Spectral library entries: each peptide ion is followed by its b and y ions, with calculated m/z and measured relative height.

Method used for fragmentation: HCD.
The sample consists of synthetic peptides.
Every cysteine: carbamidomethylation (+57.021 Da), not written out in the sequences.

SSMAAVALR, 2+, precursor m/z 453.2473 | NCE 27
175.071	17	b2
175.119	7	y1
229.658	1	y4++
265.176	1	y5++
288.203	4	y2
300.695	1	y6++
306.112	13	b3
359.240	22	y3
366.215	9	y7++
377.149	8	b4
409.731	1	y8++
448.186	4	b5
458.309	37	y4
529.346	81	y5
547.254	1	b6
600.383	100	y6
618.292	1	b7
731.423	36	y7
818.455	2	y8

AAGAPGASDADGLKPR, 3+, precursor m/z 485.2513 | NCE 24
143.081	4	b2
175.119	1	y1
200.103	15	b3
271.140	10	b4
272.172	2	y2
285.690	1	y5++
343.203	1	y6++
368.193	1	b5
378.722	1	y7++
400.267	1	y3
425.214	1	b6
436.235	1	y8++
479.751	1	y9++
513.351	1	y4
515.270	2	y10++
543.781	5	y11++
570.372	2	y5
592.307	100	y12++
627.826	2	y13++
656.336	13	y14++
685.399	1	y6
691.855	1	y15++
756.436	2	y7
871.463	1	y8
958.495	1	y9
1029.532	1	y10
1086.554	1	y11

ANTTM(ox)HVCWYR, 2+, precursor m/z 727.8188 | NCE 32
175.119	58	y1
186.087	25	b2
287.135	17	b3
338.182	19	y2
460.713	33	y6++
524.262	23	y3
534.231	9	y7++
584.755	21	y8++
635.279	19	y9++
672.277	8	b6
684.292	83	y4
692.300	7	y10++
771.345	7	b7
783.361	69	y5
920.420	100	y6
931.376	7	b8
1067.455	14	y7
1168.503	7	y8

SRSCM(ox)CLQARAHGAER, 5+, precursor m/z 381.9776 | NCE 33
175.119	37	y1
188.103	8	y3++
244.140	26	b2
285.143	13	y5++
304.162	24	y2
320.662	4	y6++
331.172	24	b3
332.509	10	y9+++
370.204	10	y10+++
375.199	13	y3
398.712	9	y7++
423.547	8	y11+++
432.220	54	y4
434.231	62	y8++
491.203	36	b4
498.260	100	y9++
554.802	40	y10++
569.279	8	y5
634.817	13	y11++
640.316	16	y6

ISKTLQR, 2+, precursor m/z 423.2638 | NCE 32
175.119	45	y1
201.123	22	b2
303.178	9	y2
323.206	25	y5++
366.722	41	y6++
416.262	22	y3
430.266	2	b4
517.309	100	y4
645.404	46	y5
732.436	92	y6

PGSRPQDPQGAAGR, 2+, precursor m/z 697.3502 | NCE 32
155.081	2	b2
175.119	6	y1
232.140	1	y2
242.114	1	b3
303.178	1	y3
369.680	1	b7++
398.215	10	b4
431.236	2	y5
482.236	1	b9++
498.746	1	y10++
510.746	2	b10++
546.265	3	b11++
576.797	1	y11++
581.784	1	b12++
620.313	1	y12++
623.326	1	b6
648.824	1	y13++
656.347	100	y7
738.353	85	b7
771.374	2	y8
835.406	1	b8
963.464	2	b9
996.486	9	y10
1020.486	1	b10
1091.523	1	b11
1219.581	2	b13

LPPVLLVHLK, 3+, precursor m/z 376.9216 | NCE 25
147.113	9	y1
199.132	7	y3++
211.144	33	b2
248.666	4	y4++
260.197	16	y2
305.208	3	y5++
308.197	3	b3
361.750	3	y6++
397.256	25	y3
407.265	19	b4
411.284	3	y7++
435.284	3	b8++
459.810	100	y8++
496.324	22	y4
508.337	63	y9++
520.349	14	b5
609.408	18	y5
633.433	2	b6
722.492	48	y6
732.502	1	b7
821.561	13	y7
869.561	1	b8
918.614	4	y8

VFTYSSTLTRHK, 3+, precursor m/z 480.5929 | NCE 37
147.113	64	y1
247.144	21	b2
284.172	14	y2
421.746	10	y7++
465.262	27	y8++
541.320	26	y4
546.793	21	y9++
597.317	21	y10++
647.333	10	b11++
654.405	23	y5
755.452	29	y6
842.484	43	y7
929.516	100	y8
1092.580	20	y9

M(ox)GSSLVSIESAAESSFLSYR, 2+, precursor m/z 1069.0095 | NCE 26
175.119	13	y1
205.064	19	b2
292.096	13	b3
338.182	14	y2
379.128	9	b4
425.214	43	y3
492.212	37	b5
538.298	17	y4
591.281	79	b6
678.313	19	b7
685.367	14	y5
772.399	22	y6
791.397	17	b8
859.431	50	y7
920.439	23	b9
988.473	43	y8
1007.471	9	b10
1059.510	80	y9
1078.509	10	b11
1130.548	41	y10
1149.546	9	b12
1217.580	78	y11
1278.588	9	b13
1346.622	100	y12
1365.620	2	b14
1459.706	29	y13
1546.738	97	y14
1645.807	26	y15
1758.891	2	y16

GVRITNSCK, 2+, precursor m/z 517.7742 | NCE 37
147.113	96	y1
157.097	11	b2
307.143	100	y2
313.198	24	b3
321.190	5	b6++
364.706	10	b7++
394.175	11	y3
527.330	14	b5
609.266	10	y5
641.373	42	b6
722.350	10	y6
728.405	38	b7
888.436	16	b8